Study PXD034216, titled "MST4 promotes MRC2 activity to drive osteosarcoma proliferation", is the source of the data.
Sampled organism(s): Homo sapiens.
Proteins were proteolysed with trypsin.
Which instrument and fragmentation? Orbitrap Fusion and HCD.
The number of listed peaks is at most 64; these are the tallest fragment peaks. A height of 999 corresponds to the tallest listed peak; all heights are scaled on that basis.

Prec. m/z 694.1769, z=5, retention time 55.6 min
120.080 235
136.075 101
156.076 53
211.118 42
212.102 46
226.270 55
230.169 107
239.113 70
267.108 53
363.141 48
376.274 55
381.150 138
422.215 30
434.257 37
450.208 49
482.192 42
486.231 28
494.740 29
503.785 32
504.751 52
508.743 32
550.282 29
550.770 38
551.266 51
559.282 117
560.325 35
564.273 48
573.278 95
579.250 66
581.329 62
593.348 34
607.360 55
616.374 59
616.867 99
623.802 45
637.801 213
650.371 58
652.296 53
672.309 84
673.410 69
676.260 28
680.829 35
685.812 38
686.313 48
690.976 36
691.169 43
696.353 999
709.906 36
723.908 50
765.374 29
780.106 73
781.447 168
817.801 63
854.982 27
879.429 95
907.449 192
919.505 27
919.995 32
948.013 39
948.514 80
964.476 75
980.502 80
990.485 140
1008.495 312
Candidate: (tmt)-DFC(cam)LNHLEEARPLVEFYEEIK(tmt)K(tmt)
Confidence: 90%
Mods: a TMT 6/10/11-plex tag on the N-terminus, carbamidomethylation on C3, a TMT 6/10/11-plex tag on K21 and a TMT 6/10/11-plex tag on K22 | Calculated monoisotopic mass: 3465.8575 Da | Mass error: -2.7 ppm | Protein match: Beta-adrenergic receptor kinase 1 (GRK2, P25098) | Residues: 70-91 | Order not shown by the fragments: D1-C3, E8-K21
Labelled peaks:
120.080 235 F immonium
136.075 101 Y immonium
156.076 53 unknown
211.118 42 unknown
212.102 46 unknown
226.270 55 unknown
230.169 107 cleaved tag
239.113 70 unknown
267.108 53 unknown
363.141 48 unknown
376.274 55 y1
381.150 138 unknown
422.215 30 unknown
434.257 37 unknown
450.208 49 unknown
482.192 42 unknown
486.231 28 unknown
494.740 29 unknown
503.785 32 unknown
504.751 52 unknown
508.743 32 b6^2
550.282 29 unknown
550.770 38 unknown
551.266 51 unknown
559.282 117 unknown
560.325 35 unknown
564.273 48 unknown
573.278 95 unknown
579.250 66 unknown
581.329 62 unknown
593.348 34 unknown
607.360 55 unknown
616.374 59 unknown
616.867 99 unknown
623.802 45 unknown
637.801 213 unknown
650.371 58 unknown
652.296 53 b3
672.309 84 unknown
673.410 69 unknown
676.260 28 unknown
680.829 35 unknown
685.812 38 b9-NH3^2
686.313 48 b9-NH3^2+i
690.976 36 unknown
691.169 43 unknown
696.353 999 unknown
709.906 36 unknown
723.908 50 unknown
765.374 29 b4
780.106 73 y15^3
781.447 168 unknown
817.801 63 y16^3
854.982 27 unknown
879.429 95 b5
907.449 192 unknown
919.505 27 unknown
919.995 32 unknown
948.013 39 unknown
948.514 80 unknown
964.476 75 unknown
980.502 80 unknown
990.485 140 unknown
1008.495 312 unknown